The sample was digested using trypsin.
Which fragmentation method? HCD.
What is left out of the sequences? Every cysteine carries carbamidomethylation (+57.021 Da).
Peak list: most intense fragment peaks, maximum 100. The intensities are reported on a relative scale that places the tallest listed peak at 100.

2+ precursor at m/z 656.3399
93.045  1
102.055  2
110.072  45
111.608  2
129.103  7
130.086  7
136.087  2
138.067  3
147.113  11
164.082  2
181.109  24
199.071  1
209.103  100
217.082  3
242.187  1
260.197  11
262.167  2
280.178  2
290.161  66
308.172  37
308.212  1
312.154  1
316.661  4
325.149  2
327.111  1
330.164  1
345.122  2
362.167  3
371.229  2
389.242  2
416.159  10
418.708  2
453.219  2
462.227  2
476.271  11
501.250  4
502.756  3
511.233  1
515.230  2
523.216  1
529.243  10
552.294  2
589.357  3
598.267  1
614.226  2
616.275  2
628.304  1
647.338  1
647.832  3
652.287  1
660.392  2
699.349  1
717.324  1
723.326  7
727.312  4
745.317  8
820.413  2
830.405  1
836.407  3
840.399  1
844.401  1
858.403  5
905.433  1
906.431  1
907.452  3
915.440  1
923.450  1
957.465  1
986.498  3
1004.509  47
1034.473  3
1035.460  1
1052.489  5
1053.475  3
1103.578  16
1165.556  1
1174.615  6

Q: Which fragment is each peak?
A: {"y1": 147.113, "y2": 260.197, "y3": 389.242, "y4": 476.271, "y5": 589.357, "y6": 660.392, "y8": 907.452, "y9": 1004.509, "y9^2+": 502.756, "y10": 1103.578, "y10^2+": 552.294, "y11": 1174.615, "b2": 209.103, "b3": 308.172, "b6": 652.287, "b7": 723.326, "b7^2+": 362.167, "b8": 836.407, "b8^2+": 418.708, "b9": 923.450, "b9^2+": 462.227, "b10": 1052.489, "b11": 1165.556, "y1-H2O": 129.103, "y1-NH3": 130.086, "y2-H2O": 242.187, "y3-H2O": 371.229, "y9-H2O": 986.498, "b3-H2O": 290.161, "b9-H2O": 905.433, "b9-H2O^2+": 453.219, "b10-H2O": 1034.473, "a2": 181.109, "a3": 280.178, "prec-H2O^2+": 647.338, "prec-NH3^2+": 647.832, "int(SE-H2O)": 199.071, "int(SE)": 217.082, "int(ISE-H2O)": 312.154, "int(PSC-H2O)": 327.111, "int(ISE)": 330.164, "int(PSC)": 345.122, "int(PSCA)": 416.159, "int(PSCAI)": 529.243, "int(PSCAIS)": 616.275, "imm(E)": 102.055, "imm(H)": 110.072, "b9-H2O M+1": 906.431}

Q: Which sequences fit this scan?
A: HAVPSCAISEIK
Reliability: 99%

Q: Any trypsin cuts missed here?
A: None present.